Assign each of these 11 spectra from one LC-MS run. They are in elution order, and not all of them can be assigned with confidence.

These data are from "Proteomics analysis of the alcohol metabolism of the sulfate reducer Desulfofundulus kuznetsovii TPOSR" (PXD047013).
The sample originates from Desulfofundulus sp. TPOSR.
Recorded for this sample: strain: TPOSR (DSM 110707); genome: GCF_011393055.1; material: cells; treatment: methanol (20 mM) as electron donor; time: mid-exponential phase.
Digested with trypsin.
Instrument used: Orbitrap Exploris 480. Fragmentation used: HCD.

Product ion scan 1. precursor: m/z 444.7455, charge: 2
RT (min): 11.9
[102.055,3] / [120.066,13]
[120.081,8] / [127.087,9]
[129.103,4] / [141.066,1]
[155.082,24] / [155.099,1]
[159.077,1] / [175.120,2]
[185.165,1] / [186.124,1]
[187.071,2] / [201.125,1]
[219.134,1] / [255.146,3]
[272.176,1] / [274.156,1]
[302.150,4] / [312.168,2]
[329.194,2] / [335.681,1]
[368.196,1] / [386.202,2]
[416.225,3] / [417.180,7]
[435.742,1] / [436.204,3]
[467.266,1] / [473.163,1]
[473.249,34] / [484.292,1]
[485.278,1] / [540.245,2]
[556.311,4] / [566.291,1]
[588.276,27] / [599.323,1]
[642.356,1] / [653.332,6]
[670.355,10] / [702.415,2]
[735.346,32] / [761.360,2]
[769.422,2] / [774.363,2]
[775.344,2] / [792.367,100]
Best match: ADKAGLNVT - high
Bonds covered: 5 of 8
Assignments:
120.066 → y1+
219.134 → y2+
702.415 → y7+
187.071 → b2+
386.202 → b4+
556.311 → b6+
670.355 → b7+
335.681 → b7++
769.422 → b8+
102.055 → y1-H2O+
201.125 → y2-H2O+
485.278 → y5-H2O+
368.196 → b4-H2O+
653.332 → b7-NH3+
159.077 → a2+
642.356 → a7+
435.742 → precursor-H2O++

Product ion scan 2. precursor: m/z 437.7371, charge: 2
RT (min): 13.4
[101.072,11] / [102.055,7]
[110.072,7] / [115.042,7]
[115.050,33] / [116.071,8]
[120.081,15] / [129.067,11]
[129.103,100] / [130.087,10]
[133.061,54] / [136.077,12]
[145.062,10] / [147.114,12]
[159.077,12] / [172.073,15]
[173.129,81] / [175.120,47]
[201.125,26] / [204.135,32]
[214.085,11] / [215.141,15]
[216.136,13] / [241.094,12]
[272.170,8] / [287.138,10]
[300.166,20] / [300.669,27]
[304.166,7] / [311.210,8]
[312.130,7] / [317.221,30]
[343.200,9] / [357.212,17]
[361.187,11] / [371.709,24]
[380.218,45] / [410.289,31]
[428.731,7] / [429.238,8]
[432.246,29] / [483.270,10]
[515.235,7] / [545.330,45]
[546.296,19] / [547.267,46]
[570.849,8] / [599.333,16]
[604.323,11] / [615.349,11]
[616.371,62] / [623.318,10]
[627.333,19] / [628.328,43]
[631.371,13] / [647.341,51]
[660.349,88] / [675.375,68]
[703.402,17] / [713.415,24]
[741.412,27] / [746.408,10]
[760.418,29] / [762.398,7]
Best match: GGGSAIDIGK - high
Bonds covered: 8 of 9
Assignments:
147.114 → y1+
204.135 → y2+
317.221 → y3+
432.246 → y4+
545.330 → y5+
616.371 → y6+
703.402 → y7+
760.418 → y8+
115.050 → b2+
172.073 → b3+
129.103 → y1-H2O+
130.087 → y1-NH3+
599.333 → y6-NH3+
343.200 → y7-H2O++
371.709 → y8-H2O++
241.094 → b4-H2O+
312.130 → b5-H2O+
428.731 → precursor-H2O++

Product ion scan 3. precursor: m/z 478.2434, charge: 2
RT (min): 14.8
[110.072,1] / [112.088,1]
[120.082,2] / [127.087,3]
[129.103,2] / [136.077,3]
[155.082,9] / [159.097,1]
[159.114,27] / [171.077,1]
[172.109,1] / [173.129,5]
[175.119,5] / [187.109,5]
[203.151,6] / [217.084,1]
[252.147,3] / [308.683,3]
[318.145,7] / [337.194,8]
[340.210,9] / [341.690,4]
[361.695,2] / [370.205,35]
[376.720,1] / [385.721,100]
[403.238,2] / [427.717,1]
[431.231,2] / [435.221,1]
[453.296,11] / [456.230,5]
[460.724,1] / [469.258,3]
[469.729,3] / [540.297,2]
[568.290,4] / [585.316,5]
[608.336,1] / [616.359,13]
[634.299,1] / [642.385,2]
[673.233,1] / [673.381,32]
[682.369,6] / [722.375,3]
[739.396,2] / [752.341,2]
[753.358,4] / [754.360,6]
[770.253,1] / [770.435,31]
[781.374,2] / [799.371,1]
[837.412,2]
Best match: TDNRFFR - fairly high
Bonds covered: 5 of 6
Assignments:
175.119 → y1+
469.258 → y3+
739.396 → y5+
370.205 → y5++
427.717 → y6++
217.084 → b2+
634.299 → b5+
781.374 → b6+
608.336 → y4-NH3+
722.375 → y5-NH3+
361.695 → y5-NH3++
837.412 → y6-NH3+
469.729 → precursor-NH3++
112.088 → imm. R-NH3
120.082 → imm. F

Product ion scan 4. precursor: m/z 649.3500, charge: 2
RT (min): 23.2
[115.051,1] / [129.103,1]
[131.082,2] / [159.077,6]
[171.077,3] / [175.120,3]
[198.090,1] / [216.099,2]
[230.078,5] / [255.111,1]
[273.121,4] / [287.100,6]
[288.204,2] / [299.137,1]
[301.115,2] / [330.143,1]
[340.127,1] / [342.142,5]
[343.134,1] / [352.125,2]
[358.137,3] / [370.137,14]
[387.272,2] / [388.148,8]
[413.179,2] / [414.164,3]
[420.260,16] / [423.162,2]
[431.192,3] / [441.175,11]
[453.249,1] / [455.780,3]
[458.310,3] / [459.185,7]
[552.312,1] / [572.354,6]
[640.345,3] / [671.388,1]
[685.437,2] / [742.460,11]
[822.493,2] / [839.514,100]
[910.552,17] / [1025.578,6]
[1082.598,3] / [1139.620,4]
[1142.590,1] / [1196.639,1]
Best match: TGGGDAPGLNAVIR - high
Bonds covered: 13 of 13
Assignments:
175.120 → y1+
288.204 → y2+
387.272 → y3+
458.310 → y4+
572.354 → y5+
685.437 → y6+
742.460 → y7+
839.514 → y8+
420.260 → y8++
910.552 → y9+
455.780 → y9++
1025.578 → y10+
1082.598 → y11+
1139.620 → y12+
1196.639 → y13+
159.077 → b2+
216.099 → b3+
273.121 → b4+
388.148 → b5+
459.185 → b6+
822.493 → y8-NH3+
198.090 → b3-H2O+
255.111 → b4-H2O+
370.137 → b5-H2O+
441.175 → b6-H2O+
131.082 → a2+
431.192 → a6+
640.345 → precursor-H2O++
115.051 → internal GG
230.078 → internal GGD
287.100 → internal GGGD
301.115 → internal GGDA
453.249 → internal PGLNA
552.312 → internal PGLNAV

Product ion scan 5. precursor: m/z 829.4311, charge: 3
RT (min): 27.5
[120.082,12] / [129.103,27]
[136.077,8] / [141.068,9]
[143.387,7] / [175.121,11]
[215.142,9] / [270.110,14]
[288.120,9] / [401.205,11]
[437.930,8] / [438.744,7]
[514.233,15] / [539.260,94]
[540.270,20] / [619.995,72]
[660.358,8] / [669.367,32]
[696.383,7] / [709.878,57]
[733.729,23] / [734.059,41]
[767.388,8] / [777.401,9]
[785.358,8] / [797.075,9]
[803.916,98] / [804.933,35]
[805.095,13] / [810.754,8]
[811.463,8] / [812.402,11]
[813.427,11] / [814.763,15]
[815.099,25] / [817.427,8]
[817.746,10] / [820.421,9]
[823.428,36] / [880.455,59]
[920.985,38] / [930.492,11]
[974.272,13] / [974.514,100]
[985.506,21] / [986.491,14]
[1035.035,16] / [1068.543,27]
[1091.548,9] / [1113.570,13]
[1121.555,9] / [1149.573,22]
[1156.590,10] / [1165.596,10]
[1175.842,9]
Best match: GTELVEPGRELRPGDIIDYNSR - fairly high
Bonds covered: 7 of 21
Assignments:
175.121 → y1+
539.260 → y4+
880.455 → y7+
1149.573 → y10+
709.878 → y12++
733.729 → y19+++
288.120 → b3+
401.205 → b4+
1068.543 → b10+
669.367 → b12++
803.916 → b15++
974.514 → b18++
1156.590 → b21++
920.985 → y16-NH3++
985.506 → y17-NH3++
1035.035 → y18-NH3++
141.068 → b2-H2O+
270.110 → b3-H2O+
660.358 → b12-H2O++
823.428 → precursor-H2O+++
136.077 → imm. Y
734.059 → y19+++ iso1

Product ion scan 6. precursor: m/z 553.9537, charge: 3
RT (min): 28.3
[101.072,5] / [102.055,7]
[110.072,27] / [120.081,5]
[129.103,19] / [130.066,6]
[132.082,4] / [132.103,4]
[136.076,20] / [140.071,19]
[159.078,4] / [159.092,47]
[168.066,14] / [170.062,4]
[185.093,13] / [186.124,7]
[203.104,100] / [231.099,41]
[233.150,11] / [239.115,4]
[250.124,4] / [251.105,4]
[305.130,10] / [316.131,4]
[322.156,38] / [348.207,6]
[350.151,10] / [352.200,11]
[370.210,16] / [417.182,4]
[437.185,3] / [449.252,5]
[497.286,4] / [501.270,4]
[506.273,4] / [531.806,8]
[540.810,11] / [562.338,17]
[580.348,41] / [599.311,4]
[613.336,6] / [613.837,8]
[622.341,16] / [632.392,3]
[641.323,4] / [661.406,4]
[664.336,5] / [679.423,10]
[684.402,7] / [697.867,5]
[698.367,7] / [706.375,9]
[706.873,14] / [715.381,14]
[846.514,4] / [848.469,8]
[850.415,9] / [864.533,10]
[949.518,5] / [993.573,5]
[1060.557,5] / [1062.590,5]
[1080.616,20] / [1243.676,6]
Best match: TEWYSEGKVPLHTL - high
Bonds covered: 10 of 13
Assignments:
132.103 → y1+
233.150 → y2+
370.210 → y3+
580.348 → y5+
679.423 → y6+
864.533 → y8+
993.573 → y9+
497.286 → y9++
1080.616 → y10+
540.810 → y10++
1243.676 → y11+
622.341 → y11++
715.381 → y12++
231.099 → b2+
417.182 → b3+
352.200 → y3-H2O+
562.338 → y5-H2O+
661.406 → y6-H2O+
846.514 → y8-H2O+
1062.590 → y10-H2O+
531.806 → y10-H2O++
613.336 → y11-H2O++
613.837 → y11-NH3++
706.375 → y12-H2O++
706.873 → y12-NH3++
203.104 → a2+
186.124 → internal GK
239.115 → internal HT
251.105 → internal YS
316.131 → internal EW
322.156 → internal WY-CO
348.207 → internal PLH
350.151 → internal WY
437.185 → internal WYS
449.252 → internal PLHT
102.055 → imm. E
110.072 → imm. H
136.076 → imm. Y
159.092 → imm. W

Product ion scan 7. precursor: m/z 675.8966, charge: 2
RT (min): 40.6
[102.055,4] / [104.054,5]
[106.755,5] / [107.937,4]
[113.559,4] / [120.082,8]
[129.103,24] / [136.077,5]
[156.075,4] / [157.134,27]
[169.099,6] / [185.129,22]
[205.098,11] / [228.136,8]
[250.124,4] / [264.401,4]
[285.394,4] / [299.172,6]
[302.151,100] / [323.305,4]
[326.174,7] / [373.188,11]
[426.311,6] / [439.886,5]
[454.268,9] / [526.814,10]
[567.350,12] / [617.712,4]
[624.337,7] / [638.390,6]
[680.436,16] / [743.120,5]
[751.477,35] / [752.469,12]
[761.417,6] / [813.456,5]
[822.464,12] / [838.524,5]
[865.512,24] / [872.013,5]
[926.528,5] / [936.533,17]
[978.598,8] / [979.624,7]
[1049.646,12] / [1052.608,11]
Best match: ALNPDLKIIAPW - high
Bonds covered: 7 of 11
Assignments:
205.098 → y1+
302.151 → y2+
373.188 → y3+
1052.608 → y9+
526.814 → y9++
185.129 → b2+
299.172 → b3+
624.337 → b6+
865.512 → b8+
978.598 → b9+
1049.646 → b10+
157.134 → a2+
169.099 → internal AP
228.136 → internal LN
326.174 → internal PDL
426.311 → internal KIIA
454.268 → internal PDLK
567.350 → internal PDLKI
680.436 → internal PDLKII

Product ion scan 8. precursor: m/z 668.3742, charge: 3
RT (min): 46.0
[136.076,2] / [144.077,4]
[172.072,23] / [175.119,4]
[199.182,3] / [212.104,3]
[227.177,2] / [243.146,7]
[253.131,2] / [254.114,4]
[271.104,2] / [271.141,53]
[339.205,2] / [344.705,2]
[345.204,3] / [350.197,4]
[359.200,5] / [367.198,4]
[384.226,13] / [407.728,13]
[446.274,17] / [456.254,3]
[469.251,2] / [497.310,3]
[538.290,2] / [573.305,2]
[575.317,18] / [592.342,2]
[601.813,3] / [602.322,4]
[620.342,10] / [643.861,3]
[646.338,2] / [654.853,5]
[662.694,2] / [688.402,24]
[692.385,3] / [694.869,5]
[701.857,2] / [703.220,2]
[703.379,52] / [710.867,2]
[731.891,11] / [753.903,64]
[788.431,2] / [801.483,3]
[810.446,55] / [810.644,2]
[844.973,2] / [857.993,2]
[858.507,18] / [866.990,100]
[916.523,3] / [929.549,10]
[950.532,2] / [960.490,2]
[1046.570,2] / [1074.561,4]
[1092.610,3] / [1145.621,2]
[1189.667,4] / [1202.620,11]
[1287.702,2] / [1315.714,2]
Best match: unknown

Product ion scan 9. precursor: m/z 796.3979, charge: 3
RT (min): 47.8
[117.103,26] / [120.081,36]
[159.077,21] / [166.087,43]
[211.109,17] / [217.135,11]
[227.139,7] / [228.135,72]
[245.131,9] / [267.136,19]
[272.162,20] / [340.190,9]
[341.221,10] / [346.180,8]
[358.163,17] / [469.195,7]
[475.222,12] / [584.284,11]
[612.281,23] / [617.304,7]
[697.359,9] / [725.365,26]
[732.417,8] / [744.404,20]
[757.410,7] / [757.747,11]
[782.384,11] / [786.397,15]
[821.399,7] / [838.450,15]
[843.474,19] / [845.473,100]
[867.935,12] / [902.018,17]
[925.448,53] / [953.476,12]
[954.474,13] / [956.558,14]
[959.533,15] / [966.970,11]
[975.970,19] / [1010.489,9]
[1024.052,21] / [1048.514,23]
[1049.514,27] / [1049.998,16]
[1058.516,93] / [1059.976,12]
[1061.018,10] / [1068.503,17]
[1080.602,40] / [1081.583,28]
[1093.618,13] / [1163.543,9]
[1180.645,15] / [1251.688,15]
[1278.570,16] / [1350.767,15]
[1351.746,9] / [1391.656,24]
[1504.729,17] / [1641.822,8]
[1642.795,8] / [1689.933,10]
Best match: TGIPFTEHLIDDYRLAYDTF - high
Bonds covered: 10 of 19
Assignments:
166.087 → y1+
267.136 → y2+
1048.514 → y8+
1163.543 → y9+
1278.570 → y10+
1391.656 → y11+
1504.729 → y12+
821.399 → y13++
1058.516 → y17++
159.077 → b2+
272.162 → b3+
1061.018 → b18++
1049.514 → y17-H2O++
1049.998 → y17-NH3++
346.180 → internal PFT
475.222 → internal PFTE
612.281 → internal PFTEH
725.365 → internal PFTEHL
120.081 → imm. F

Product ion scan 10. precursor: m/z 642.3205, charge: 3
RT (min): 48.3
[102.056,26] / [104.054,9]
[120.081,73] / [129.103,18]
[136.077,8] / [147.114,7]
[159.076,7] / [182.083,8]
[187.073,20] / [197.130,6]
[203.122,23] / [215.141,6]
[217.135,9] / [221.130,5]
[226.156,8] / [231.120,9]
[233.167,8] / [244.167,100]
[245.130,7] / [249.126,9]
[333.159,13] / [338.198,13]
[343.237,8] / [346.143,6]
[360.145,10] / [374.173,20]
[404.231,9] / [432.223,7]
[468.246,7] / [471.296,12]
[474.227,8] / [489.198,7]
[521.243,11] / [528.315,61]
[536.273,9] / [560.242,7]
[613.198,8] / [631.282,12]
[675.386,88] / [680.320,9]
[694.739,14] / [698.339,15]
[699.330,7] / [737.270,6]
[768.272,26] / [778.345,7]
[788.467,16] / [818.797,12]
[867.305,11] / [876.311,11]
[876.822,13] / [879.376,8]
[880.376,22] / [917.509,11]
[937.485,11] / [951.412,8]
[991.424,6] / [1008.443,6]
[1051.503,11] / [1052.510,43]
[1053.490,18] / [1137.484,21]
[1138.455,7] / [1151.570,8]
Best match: ADAPFEFTEEIFGGAVPK - high
Bonds covered: 11 of 17
Assignments:
147.114 → y1+
244.167 → y2+
343.237 → y3+
471.296 → y5+
528.315 → y6+
675.386 → y7+
338.198 → y7++
788.467 → y8+
917.509 → y9+
187.073 → b2+
631.282 → b6+
778.345 → b7+
1008.443 → b9+
1137.484 → b10+
129.103 → y1-H2O+
226.156 → y2-H2O+
159.076 → a2+
197.130 → internal VP
217.135 → internal PF-CO
221.130 → internal FT-CO
245.130 → internal PF
249.126 → internal FT
333.159 → internal FGGA
360.145 → internal TEE
374.173 → internal PFE
521.243 → internal PFEF
102.056 → imm. E
120.081 → imm. F

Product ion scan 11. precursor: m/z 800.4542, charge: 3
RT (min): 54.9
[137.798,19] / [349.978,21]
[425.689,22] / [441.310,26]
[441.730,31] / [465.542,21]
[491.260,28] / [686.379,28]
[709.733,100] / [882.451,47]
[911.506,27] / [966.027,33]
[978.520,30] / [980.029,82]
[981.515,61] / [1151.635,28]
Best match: VRPEVWDVLEEVIKEHPVLL - low
Assignments:
441.310 → y4+
882.451 → b7+
441.730 → b7++
981.515 → b8+
491.260 → b8++
911.506 → b15++
980.029 → b16++